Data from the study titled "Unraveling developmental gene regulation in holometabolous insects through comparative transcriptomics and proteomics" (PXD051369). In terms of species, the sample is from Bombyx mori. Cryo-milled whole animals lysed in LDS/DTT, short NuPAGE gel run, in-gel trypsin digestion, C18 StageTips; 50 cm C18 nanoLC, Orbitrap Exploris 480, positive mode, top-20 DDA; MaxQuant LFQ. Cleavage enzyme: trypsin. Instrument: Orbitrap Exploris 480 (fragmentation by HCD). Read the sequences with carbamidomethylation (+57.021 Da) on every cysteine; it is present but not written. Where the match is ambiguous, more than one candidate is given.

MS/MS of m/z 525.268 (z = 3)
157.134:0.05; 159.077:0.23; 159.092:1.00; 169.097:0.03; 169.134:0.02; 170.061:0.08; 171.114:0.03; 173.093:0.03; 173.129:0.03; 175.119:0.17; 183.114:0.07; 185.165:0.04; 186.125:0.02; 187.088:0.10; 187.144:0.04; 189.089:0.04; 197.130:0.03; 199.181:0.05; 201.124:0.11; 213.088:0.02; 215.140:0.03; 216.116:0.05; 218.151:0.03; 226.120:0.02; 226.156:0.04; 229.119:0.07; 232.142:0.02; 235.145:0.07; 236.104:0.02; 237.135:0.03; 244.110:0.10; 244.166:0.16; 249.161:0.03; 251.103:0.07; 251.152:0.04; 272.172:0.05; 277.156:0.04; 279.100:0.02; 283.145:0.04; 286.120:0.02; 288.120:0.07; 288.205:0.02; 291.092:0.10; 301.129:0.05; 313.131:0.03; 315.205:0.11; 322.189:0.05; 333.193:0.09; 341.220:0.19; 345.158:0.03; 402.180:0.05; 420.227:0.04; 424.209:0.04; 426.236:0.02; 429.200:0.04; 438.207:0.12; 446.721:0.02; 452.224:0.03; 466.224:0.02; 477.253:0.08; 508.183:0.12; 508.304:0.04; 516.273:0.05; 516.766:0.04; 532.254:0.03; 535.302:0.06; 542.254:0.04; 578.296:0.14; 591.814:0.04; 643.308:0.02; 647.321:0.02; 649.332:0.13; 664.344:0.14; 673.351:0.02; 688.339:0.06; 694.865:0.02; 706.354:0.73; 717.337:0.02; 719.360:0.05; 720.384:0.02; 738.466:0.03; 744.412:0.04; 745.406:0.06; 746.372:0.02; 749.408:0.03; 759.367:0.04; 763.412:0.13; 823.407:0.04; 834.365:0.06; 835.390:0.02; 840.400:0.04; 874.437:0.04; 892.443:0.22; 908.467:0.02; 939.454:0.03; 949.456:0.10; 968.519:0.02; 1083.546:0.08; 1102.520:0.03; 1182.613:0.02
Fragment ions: y2+ +PK at 244.166, y3+ +A at 315.205, y6++ +RPL at 341.220, y7+ +G at 738.466, y9+ +DD at 968.519, y10+ +D at 1083.546, y11+ +V at 1182.613, y11++ at 591.814, y12++ +Y at 673.351, b2+ +LD at 229.119, y2-H2O+ at 226.156, y12-H2O++ at 664.344, a2+ at 201.124
Peptide matches:
  LDYVDDDGRPLAPK, high
Elemental formula: C69H108N18O24 | Monoisotopic mass: 1572.7784 Da | Backbone bonds with an ion: 8 of 13 | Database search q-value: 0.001